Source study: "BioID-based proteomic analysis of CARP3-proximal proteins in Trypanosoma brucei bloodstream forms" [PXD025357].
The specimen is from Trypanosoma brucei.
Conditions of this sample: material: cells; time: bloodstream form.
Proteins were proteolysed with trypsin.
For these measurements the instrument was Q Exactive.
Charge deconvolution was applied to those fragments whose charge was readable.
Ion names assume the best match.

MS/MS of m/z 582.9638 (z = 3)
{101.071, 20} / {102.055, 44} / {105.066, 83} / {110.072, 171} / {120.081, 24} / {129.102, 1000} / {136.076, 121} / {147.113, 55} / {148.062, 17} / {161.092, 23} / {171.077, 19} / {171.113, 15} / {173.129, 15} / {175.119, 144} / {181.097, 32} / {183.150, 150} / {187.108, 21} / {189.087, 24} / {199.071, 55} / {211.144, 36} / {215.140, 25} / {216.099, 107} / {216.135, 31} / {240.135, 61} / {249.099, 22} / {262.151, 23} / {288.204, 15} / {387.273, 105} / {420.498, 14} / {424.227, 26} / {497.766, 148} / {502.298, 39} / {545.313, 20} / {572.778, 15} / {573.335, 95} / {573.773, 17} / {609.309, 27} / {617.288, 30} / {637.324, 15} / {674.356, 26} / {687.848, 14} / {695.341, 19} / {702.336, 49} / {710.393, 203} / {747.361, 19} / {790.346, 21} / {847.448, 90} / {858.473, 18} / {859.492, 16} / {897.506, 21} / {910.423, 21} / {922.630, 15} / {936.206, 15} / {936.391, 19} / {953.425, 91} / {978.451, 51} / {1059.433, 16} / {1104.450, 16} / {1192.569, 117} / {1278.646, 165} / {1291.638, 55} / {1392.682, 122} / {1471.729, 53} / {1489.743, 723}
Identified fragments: [(102.055, "a1"), (110.072, "immonium H"), (175.119, "y1"), (187.108, "internal VS"), (240.135, "b2-H2O"), (288.204, "y2"), (387.273, "y3"), (424.227, "y7^2+"), (502.298, "y4"), (573.335, "y5"), (637.324, "y11-H2O^2+"), (687.848, "y12-H2O^2+"), (710.393, "y6"), (847.448, "y7"), (1192.569, "y10"), (1291.638, "y11"), (1392.682, "y12"), (1471.729, "y13-H2O"), (1489.743, "y13")]
Putative peptide: [Acetyl]-SKPTVSEEHHADVIR 0.98
Monoisotopic mass: 1745.8697 Da
Intensity explained: 43%
Protein: ribose-phosphate diphosphokinase (Tb05.26K5.180, Q57ZX2)
Position in protein: 2-16
Taxon: Trypanosoma brucei
Observed mass: 1745.870 Da
Residues whose order the peaks leave open: S1-K2, S6-E8